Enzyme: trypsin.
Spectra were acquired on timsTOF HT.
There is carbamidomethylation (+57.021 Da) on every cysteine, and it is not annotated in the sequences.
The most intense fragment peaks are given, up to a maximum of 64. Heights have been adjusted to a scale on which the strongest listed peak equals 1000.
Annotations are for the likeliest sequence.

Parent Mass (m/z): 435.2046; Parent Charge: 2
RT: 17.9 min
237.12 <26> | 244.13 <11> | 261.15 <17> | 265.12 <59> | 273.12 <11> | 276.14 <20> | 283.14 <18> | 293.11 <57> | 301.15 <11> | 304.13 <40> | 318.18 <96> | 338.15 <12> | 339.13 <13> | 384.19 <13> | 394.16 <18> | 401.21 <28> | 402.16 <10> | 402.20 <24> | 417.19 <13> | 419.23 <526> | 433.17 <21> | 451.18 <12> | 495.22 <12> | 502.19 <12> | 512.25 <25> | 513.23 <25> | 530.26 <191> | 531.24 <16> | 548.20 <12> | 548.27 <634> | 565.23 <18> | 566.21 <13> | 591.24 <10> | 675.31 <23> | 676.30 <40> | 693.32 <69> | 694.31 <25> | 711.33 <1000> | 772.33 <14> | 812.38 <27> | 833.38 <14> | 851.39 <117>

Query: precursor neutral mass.
(m/z − 1.00728) × 2 = 868.395 Da.

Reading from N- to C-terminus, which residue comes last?
K, lysine.

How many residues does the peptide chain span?
It has 8 residues.

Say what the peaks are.
int(TY-CO) at 237.12, y2-NH3 at 244.13, y2 at 261.15, int(TY) at 265.12, int(TGN) at 273.12, int(YE) at 293.11, y3-NH3 at 301.15, b3-H2O at 304.13, y3 at 318.18, int(TYE) at 394.16, y4-H2O at 401.21, int(ETGN) at 402.16, y4-NH3 at 402.20, y4 at 419.23, b4-H2O at 433.17, b4 at 451.18, y5-H2O at 530.26, y5-NH3 at 531.24, y5 at 548.27, b6-H2O at 591.24, y6-H2O at 693.32, y6-NH3 at 694.31, y6 at 711.33, y7 at 812.38

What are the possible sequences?
GTYETGNK
Confidence in the match: very high, 99%

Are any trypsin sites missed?
Zero missed sites.

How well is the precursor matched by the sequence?
The deviation from the calculated m/z of 435.2036 is +2.3 ppm.

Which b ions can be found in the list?
b4.